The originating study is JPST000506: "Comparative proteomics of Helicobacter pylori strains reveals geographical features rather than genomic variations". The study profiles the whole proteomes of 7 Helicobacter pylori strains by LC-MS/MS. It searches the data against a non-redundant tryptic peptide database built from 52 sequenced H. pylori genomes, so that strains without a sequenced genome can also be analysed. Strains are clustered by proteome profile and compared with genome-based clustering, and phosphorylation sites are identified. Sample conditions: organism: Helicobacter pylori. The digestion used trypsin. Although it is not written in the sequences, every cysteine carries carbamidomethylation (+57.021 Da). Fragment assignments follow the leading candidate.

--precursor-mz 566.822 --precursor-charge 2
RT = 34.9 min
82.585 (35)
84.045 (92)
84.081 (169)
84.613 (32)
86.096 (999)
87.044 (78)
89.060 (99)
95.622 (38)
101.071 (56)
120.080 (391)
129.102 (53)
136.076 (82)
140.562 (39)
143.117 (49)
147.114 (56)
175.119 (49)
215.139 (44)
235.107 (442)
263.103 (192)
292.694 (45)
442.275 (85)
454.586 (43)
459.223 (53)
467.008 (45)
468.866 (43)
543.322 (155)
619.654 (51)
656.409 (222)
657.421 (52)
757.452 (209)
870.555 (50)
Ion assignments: 175.119 y1; 442.275 y4; 543.322 y5; 656.409 y6; 757.452 y7; 870.555 y8; 263.103 b2; 459.223 b4-H2O; 235.107 a2; 215.139 internal-LT; 86.096 L/I immonium; 120.080 F immonium; 657.421 y6+i
Call: DFLTLTPGIR
How sure: 0.99
Other possibilities: -
Mods: none; Calculated monoisotopic mass: 1131.6288 Da; Explained intensity: 73%; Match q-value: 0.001; Order taken from the database: D1-F2, P7-I9